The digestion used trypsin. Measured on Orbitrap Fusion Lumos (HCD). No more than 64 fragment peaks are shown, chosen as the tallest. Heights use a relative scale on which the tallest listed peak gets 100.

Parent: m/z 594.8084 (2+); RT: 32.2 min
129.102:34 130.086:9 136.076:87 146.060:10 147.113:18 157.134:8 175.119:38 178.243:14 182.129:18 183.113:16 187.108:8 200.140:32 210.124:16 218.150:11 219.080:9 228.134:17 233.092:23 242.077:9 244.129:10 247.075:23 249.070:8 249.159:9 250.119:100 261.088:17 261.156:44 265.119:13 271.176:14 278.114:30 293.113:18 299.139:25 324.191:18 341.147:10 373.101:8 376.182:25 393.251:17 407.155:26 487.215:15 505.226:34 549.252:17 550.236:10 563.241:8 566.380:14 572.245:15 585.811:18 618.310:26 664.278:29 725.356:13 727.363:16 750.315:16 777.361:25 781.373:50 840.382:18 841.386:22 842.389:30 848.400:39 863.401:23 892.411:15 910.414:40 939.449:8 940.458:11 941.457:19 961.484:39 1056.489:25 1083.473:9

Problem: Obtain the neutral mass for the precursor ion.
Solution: Result 1187.602 Da; calc: (m/z − 1.00728) × 2.

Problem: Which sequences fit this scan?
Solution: QVIAIDSDEAK, 0.99

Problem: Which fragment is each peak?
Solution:
y1-H2O+	129.10
y1-NH3+	130.09
y1+	147.11
a2+	200.14
b2-H2O+	210.12
y2+	218.15
b2+	228.13
b3-NH3+	324.19
y5+	549.25
y6+	664.28
y7+	777.36
y8+	848.40
y9+	961.48